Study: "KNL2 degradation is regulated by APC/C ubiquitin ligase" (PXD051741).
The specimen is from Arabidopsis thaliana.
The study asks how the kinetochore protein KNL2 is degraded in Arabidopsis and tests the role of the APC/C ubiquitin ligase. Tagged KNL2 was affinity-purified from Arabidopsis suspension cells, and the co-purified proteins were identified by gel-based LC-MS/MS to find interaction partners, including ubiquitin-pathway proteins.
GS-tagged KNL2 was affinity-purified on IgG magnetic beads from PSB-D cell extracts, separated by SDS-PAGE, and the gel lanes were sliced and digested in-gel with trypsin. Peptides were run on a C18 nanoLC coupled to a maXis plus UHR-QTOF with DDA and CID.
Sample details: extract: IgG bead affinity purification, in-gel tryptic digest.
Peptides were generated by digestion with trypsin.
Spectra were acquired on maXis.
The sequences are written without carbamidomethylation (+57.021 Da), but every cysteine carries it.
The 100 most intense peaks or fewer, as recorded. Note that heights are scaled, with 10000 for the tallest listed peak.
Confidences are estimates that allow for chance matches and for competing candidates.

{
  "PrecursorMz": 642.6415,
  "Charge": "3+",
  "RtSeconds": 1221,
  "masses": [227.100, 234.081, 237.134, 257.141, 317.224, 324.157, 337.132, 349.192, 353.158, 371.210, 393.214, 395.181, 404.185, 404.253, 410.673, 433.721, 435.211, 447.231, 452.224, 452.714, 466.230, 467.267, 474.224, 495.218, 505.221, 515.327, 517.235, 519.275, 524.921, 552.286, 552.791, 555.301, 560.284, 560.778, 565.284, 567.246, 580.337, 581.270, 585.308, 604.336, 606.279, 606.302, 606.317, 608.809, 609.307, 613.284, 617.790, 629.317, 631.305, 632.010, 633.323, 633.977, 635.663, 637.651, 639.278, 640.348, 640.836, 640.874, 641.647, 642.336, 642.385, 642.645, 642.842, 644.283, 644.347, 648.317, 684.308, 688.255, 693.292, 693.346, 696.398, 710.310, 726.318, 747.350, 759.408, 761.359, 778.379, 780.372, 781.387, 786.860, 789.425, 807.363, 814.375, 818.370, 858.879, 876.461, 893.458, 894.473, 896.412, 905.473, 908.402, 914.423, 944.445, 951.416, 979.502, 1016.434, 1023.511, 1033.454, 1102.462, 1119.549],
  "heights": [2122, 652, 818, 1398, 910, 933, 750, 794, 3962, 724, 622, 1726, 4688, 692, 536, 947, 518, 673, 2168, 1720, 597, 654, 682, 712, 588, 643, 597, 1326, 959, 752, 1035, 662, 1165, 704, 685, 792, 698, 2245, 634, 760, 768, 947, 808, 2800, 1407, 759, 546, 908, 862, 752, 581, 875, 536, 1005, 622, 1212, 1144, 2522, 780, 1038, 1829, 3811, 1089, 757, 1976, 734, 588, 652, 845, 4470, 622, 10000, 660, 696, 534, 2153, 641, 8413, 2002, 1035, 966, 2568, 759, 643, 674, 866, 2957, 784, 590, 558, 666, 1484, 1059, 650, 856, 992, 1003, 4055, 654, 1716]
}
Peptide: NTHVEEPPEISSSDKEK [0.99]
Chemical formula: C80H128N22O33
Monoisotopic mass: 1924.9014 Da
Error: +0.7 ppm
Matched intensity: 52%
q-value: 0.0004
Observed mass: 1924.903 Da
Termini: one end was not made by the enzyme
Residues whose order the peaks leave open: N1-H3, K15-K17
Fragment matches:
404.253: y3 +KEK
519.275: y4 +D
606.317: y5 +S
693.346: y6 +S
780.372: y7 +S
893.458: y8 +I
447.231: y8++
1119.549: y10 +PE
560.284: y10++
608.809: y11++ +P
353.158: b3 +NTH
452.224: b4 +V
581.270: b5 +E
710.310: b6 +E
807.363: b7 +P
404.185: b7++
452.714: b8++ +P
1033.454: b9 +E
517.235: b9++
778.379: y14-H2O++
693.292: b6-NH3
395.181: b7-H2O++
1016.434: b9-NH3
642.645: precursor+++
237.134: internal-HV
324.157: internal-EPP
495.218: internal-HVEE
609.307: y11++ iso1